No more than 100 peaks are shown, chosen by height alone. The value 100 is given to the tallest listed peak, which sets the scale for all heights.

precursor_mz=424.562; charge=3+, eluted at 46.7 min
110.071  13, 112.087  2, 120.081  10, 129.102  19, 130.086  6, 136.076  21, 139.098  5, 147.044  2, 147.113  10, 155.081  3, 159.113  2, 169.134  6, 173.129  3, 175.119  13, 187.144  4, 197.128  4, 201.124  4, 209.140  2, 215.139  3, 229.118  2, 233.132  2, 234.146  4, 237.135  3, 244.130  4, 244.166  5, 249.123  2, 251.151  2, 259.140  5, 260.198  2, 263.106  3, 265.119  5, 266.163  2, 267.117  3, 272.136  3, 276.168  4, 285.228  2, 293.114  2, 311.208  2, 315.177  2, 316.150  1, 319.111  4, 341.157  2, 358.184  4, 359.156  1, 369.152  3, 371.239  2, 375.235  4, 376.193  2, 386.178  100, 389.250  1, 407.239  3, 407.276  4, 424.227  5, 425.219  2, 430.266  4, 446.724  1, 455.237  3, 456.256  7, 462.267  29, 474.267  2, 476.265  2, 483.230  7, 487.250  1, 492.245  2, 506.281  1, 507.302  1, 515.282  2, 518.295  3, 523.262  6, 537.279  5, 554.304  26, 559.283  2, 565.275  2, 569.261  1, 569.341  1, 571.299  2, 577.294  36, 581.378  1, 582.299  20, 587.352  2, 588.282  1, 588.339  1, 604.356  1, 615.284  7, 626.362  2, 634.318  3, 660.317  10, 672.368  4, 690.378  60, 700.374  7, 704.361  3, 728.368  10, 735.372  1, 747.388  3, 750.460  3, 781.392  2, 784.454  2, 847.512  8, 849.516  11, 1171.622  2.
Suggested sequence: RDNPVIDSVTR
Confidence: 0.99
Close rivals: none
Modified residues: none; Intensity explained: 54%; Bond coverage: 9 of 10; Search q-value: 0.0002; Specificity: one end was not made by the enzyme; Order taken from the database: R1-D2
Matched peaks: 112.087 is immonium R-17, 169.134 is internal PV-28, 173.129 is internal VT-28, 175.119 is y1, 197.128 is internal PV, 201.124 is internal VT, 229.118 is internal ID, 259.140 is y2-17, 272.136 is b2, 276.168 is y2, 316.150 is internal IDS, 358.184 is a3, 369.152 is b3-17, 375.235 is y3, 386.178 is b3, 455.237 is a4, 462.267 is y4, 483.230 is b4, 554.304 is a5, 559.283 is y5-18, 565.275 is b5-17, 577.294 is y5, 582.299 is b5, 672.368 is y6-18, 690.378 is y6

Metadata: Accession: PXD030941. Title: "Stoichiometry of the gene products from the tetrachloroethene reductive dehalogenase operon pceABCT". Protease for the digest: trypsin. These spectra were measured on Orbitrap Exploris 480.